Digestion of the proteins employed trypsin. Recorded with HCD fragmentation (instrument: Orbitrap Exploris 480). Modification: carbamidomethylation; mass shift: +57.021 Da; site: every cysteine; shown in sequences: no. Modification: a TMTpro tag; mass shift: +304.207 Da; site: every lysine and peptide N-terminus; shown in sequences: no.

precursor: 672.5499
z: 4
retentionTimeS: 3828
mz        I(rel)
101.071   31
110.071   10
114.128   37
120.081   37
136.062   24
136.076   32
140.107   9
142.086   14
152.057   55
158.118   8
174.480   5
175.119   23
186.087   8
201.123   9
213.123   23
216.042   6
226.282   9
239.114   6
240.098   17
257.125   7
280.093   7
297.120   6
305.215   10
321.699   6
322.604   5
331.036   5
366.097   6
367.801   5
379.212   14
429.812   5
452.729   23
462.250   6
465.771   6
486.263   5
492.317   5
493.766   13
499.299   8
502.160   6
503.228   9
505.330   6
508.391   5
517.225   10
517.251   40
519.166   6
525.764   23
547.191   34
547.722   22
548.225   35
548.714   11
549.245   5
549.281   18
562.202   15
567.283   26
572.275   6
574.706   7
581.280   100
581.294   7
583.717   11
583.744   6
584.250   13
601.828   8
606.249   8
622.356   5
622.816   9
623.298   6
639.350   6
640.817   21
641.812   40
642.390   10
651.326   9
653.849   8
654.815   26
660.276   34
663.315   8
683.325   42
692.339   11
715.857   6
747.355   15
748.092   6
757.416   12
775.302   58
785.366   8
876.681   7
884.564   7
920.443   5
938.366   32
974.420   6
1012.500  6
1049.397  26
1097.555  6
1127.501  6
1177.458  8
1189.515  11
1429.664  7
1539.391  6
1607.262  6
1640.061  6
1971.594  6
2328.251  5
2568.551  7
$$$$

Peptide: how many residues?
Number of residues: 18.

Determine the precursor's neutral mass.
Subtract 1.00728 from the m/z and multiply the result by 4: 2686.170 Da.

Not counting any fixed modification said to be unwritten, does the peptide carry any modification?
Yes - oxidation on M5 and phosphorylation on Y16.

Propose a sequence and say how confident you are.
TVHDM[+15.9949]EQFGQQQYDIY[+79.9663]ER
How sure: 99%
Alternatives: -

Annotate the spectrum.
{"imm. Q": 101.071, "imm. H": 110.071, "imm. F": 120.081, "imm. Y": 136.076, "y1": 175.119, "int(GQ)": 186.087, "imm. Y(ph)": 216.042, "int(QQ)": 257.125, "intact tag": 305.215, "b3²⁺": 321.699, "b4²⁺": 379.212, "b5²⁺": 452.729, "b2": 505.330, "b6²⁺": 517.251, "y3": 547.191, "b7-H2O²⁺": 572.275, "b7²⁺": 581.280, "b3": 642.390, "b8²⁺": 654.815, "y4": 660.276, "b9²⁺": 683.325, "b10²⁺": 747.355, "b4": 757.416, "y5": 775.302, "y6": 938.366, "y7-NH3": 1049.397, "b7-CH4SO": 1097.555, "y8-NH3": 1177.458}

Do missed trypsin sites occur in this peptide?
No missed cleavages.

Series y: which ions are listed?
y1, y3, y4, y5 and y6.